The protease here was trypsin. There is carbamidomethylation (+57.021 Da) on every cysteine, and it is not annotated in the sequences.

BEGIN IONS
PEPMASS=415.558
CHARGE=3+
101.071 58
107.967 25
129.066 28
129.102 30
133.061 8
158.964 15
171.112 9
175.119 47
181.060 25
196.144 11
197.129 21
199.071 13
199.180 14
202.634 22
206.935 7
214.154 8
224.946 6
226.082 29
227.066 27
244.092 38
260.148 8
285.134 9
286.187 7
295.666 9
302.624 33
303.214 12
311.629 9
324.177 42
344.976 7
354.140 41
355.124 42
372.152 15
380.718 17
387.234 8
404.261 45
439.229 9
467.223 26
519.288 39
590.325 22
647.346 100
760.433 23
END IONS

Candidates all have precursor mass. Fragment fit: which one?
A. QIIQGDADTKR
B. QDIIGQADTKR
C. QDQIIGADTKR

The answer is C, QDQIIGADTKR.

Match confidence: 99%
Labelled peaks: 101.07 a_1 | 129.07 GA internal | 171.11 IG internal | 175.12 y_1 | 202.63 y_3^2+ | 226.08 b_2-H2O | 227.07 b_2-NH3 | 244.09 b_2 | 260.15 y_4^2+ | 286.19 y_2-NH3 | 295.67 y_5^2+ | 303.21 y_2 | 324.18 y_6^2+ | 354.14 b_3-H2O | 355.12 b_3-NH3 | 372.15 b_3 | 380.72 y_7^2+ | 387.23 y_3-NH3 | 404.26 y_3 | 467.22 b_4-H2O | 519.29 y_4 | 590.33 y_5 | 647.35 y_6 | 760.43 y_7